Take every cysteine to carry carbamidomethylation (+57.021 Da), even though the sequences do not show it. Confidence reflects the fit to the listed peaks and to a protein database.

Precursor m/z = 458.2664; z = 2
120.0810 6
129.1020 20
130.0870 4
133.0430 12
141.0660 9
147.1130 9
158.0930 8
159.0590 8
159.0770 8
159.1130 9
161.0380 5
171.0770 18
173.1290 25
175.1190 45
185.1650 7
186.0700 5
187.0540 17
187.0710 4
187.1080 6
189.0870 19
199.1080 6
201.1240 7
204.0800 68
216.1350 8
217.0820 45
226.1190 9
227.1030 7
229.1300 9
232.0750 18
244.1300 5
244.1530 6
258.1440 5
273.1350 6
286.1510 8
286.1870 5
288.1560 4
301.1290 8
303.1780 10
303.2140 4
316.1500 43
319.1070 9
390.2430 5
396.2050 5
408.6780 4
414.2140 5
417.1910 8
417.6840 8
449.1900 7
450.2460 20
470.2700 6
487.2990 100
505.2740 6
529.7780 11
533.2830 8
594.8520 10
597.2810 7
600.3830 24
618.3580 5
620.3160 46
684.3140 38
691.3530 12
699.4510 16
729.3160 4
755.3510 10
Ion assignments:
y1: 175.1190
y2: 303.2140
y3: 390.2430
y4: 487.2990
y4^2: 244.1530
y5: 600.3830
y6: 699.4510
b2: 217.0820
b3: 316.1500
y1-17: 158.0930
y2-17: 286.1870
y4-17: 470.2700
a2: 189.0870
a3: 288.1560
Peptide call: TDVIPSKR [99%]
Mods: none
Chemical formula: C39H70N12O13
Calculated monoisotopic mass: 914.5185 Da
Mass error: -0.3 ppm
Bond coverage: 6 of 7
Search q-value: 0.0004
Neutral mass: 914.518 Da
Residues the ladder does not order: T1-D2

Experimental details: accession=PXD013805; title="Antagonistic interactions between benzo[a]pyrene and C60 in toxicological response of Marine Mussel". The sample was obtained from Mytilus galloprovincialis. Protease for the digest: trypsin. Acquired on LTQ Orbitrap Velos.